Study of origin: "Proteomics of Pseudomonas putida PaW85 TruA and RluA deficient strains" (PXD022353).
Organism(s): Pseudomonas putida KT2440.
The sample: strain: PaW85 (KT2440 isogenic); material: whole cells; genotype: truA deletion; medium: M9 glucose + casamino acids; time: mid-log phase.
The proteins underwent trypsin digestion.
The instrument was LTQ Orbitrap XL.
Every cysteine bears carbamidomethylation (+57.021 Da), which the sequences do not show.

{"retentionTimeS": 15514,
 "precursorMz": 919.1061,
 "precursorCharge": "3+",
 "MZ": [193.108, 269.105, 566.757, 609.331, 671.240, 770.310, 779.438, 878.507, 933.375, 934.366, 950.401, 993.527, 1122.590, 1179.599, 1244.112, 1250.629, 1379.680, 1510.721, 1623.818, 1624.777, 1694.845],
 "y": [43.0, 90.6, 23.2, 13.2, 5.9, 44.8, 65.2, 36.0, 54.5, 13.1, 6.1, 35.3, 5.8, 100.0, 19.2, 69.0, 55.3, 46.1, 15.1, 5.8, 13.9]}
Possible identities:
#1 HMSAEDVYKALMEAGEDVGLATVYR, near certain, 99%
Modified residues: none; Molecular formula: C119H187N31O40S2; Calculated monoisotopic mass: 2754.2993 Da; Share of listed intensity explained: 91%; Cleavages seen: 15 of 24; From protein: Ferric uptake regulation protein (fur, A5W9A6); Position in protein: 32-56; Species: Pseudomonas putida; Order not shown by the fragments: H1-M2, S3-D6, G19-L20, A21-R25
Peak identities: 1179.599 y11, 269.105 b2, 1250.629 y12, 779.438 y7, 1379.680 y13, 933.375 b8, 1510.721 y14, 770.310 b7, 878.507 y8, 993.527 y9, 566.757 b10^2, 1244.112 y23^2, 1623.818 y15, 1694.845 y16, 609.331 y5, 671.240 b6, 1122.590 y10